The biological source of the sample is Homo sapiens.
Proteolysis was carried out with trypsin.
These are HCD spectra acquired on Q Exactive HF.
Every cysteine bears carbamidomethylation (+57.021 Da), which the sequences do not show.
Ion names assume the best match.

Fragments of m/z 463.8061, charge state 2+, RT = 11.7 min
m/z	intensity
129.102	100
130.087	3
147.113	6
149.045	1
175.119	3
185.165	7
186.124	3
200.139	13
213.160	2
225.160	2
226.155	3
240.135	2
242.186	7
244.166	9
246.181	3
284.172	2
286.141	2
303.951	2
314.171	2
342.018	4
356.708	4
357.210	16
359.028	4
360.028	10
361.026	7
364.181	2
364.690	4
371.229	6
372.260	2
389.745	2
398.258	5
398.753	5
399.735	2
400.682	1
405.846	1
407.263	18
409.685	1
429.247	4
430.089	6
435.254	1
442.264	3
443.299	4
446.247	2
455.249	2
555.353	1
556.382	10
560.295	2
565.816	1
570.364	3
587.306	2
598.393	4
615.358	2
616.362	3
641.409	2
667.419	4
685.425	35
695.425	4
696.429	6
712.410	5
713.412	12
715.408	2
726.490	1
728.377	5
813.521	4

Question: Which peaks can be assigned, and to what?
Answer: y1 (147.113); y2 (244.166); y3 (372.260); y4 (443.299); y5 (556.382); y6 (685.425); y7 (813.521); y7++ (407.263); b2 (242.186); b3 (371.229); b5 (555.353); y1-H2O (129.102); y1-NH3 (130.087); y2-H2O (226.155); y6-H2O (667.419); y7-H2O++ (398.258); y7-NH3++ (398.753); b2-NH3 (225.160); internal-EIA (314.171); internal-KEIA (442.264)

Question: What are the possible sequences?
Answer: IKEIAKPK
Confidence: confident

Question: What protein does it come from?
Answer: Prolyl 4-hydroxylase subunit alpha-2 (P4HA2, O15460), residues 353 to 360.

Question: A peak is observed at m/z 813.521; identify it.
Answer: Peak m/z 813.521 -> y7: the last 7 residues (KEIAKPK), charge 1+.

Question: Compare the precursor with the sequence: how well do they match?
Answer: The error is +1.7 ppm relative to the theoretical m/z of 463.8053.

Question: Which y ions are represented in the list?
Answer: y1, y2, y3, y4, y5, y6 and y7.